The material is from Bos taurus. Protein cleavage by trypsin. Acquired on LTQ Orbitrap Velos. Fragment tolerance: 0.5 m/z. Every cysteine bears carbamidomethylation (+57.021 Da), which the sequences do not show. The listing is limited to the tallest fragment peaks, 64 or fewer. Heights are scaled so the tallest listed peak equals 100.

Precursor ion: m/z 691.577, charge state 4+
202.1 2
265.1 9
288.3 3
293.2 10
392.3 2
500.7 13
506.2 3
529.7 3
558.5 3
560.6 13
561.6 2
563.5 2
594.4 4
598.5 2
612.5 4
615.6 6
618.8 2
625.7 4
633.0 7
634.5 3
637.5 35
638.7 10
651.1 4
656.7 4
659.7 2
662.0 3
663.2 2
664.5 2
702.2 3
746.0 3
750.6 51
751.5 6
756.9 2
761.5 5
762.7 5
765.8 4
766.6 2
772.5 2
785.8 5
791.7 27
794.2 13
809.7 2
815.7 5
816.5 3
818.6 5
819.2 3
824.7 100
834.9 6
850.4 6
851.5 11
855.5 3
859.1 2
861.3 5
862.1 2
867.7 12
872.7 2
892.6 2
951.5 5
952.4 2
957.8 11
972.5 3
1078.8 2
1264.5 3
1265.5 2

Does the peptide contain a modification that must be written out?
No, none to report.

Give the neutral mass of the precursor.
It is 2762.279 Da, since (m/z − 1.00728) × 4 gives that value.

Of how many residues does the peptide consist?
The peptide has 24 residues.

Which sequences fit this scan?
YEVSKNEPDDSPEPAERPEPPQPR, very strong

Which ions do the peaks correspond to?
a2 265.1, b2 293.2, b3 392.3, y13+++ 500.7, y5 594.4, y11++ 637.5, b13++ 746.0, y13++ 750.6, y21+++ 791.7, y14++ or b14++ 794.2, y22+++ 824.7, b7 850.4, y15++ 851.5, y23+++ 867.7, y17++ 957.8, b17++ 972.5, b11 1264.5, b11 13C 1265.5